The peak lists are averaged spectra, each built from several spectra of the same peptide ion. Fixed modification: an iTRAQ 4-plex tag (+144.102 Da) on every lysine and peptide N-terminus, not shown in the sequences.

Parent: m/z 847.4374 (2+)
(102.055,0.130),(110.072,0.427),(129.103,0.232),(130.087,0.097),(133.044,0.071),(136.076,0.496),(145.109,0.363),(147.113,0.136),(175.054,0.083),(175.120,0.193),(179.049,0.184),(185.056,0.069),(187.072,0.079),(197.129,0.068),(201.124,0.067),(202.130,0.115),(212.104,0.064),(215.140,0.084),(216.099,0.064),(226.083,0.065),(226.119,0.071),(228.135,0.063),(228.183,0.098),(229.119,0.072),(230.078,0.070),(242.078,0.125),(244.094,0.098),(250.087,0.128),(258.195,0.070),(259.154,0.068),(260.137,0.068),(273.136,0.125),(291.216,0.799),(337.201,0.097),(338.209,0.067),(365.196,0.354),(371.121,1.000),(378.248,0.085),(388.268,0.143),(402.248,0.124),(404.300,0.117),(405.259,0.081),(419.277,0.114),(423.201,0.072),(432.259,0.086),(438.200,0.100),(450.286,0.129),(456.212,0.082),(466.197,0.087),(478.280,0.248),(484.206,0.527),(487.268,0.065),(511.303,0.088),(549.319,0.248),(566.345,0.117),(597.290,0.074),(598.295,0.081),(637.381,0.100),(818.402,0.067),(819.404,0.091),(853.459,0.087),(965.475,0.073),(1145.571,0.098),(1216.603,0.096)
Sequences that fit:
#1 GYIAYESEAFQK, 99%
Bonds covered: 9 of 11
Residues whose order the peaks leave open: Y5-E6, S7-E8
Peak labels: 291.22 [y1]; 419.28 [y2]; 566.35 [y3]; 637.38 [y4]; 853.46 [y6]; 1145.57 [y8]; 1216.60 [y9]; 202.13 [b1]; 365.20 [b2]; 478.28 [b3]; 549.32 [b4]; 402.25 [y2-NH3]; 965.48 [y7-NH3]; 337.20 [a2]; 450.29 [a3]; 102.06 [imm(E)]; 136.08 [imm(Y)]; 145.11 [intact tag]

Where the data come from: Origin (species): Plasmodium falciparum. MS2 fragmentation method: HCD.